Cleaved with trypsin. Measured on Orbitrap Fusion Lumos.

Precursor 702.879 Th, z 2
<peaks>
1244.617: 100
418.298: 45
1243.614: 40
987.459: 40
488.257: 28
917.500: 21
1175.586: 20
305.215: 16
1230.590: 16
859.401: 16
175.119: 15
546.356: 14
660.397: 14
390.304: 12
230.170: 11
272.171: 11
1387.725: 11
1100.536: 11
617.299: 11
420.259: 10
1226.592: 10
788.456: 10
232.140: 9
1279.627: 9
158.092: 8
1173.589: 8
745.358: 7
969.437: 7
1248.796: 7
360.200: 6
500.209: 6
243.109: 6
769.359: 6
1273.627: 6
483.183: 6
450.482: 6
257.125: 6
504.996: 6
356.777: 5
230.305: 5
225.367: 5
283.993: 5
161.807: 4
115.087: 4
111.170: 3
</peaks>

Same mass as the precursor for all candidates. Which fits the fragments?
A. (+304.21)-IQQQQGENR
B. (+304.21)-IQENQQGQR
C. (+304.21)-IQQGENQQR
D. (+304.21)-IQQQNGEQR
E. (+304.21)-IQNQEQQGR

Result: E, (+304.21)-IQNQEQQGR. b and y ions matched: 5 for A, 8 for B, 5 for C, 5 for D and 13 for E.

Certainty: firm, 99%
Assigned peaks: 175.12 (y(1)); 232.14 (y(2)); 360.20 (y(3)); 488.26 (y(4)); 617.30 (y(5)); 745.36 (y(6)); 859.40 (y(7)); 987.46 (y(8)); 418.30 (b(1)); 546.36 (b(2)); 660.40 (b(3)); 788.46 (b(4)); 917.50 (b(5)); 158.09 (y(1)-NH3); 390.30 (a(1)); 243.11 (internal QN); 257.13 (internal QQ); 500.21 (internal QNQE); 305.22 (intact tag)